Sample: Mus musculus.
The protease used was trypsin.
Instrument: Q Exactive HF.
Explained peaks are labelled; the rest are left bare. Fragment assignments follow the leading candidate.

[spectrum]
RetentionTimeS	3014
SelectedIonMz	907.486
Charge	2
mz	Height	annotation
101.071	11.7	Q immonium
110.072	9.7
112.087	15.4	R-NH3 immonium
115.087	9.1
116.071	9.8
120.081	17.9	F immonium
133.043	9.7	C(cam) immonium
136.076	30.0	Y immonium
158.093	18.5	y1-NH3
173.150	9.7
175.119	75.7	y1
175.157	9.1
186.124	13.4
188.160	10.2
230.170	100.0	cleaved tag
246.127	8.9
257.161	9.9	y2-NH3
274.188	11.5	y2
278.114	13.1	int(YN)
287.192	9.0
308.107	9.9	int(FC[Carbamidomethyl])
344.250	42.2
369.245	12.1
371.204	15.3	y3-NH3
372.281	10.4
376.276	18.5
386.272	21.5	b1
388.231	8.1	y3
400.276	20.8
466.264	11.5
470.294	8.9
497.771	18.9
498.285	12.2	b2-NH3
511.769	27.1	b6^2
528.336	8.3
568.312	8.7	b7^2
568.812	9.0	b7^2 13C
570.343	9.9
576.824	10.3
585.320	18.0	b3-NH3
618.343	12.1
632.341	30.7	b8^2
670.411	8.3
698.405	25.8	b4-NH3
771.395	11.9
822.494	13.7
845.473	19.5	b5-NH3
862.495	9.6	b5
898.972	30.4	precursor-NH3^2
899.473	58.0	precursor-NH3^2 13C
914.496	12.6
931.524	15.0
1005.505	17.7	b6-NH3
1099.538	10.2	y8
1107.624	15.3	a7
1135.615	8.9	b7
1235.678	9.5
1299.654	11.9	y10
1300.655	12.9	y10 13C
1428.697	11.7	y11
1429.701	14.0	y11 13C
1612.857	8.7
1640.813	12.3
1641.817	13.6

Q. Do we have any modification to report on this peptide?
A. Yes, as follows: a TMT 6/10/11-plex tag on the N-terminus and carbamidomethylation on C6.

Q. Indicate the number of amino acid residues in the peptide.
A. The peptide is 12 residues long.

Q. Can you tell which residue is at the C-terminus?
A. Arginine, R.

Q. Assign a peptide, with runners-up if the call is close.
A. [TMT6plex]-RESIFC[Carbamidomethyl]IQYNVR [99%]

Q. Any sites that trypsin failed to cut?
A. 1 altogether: after R1.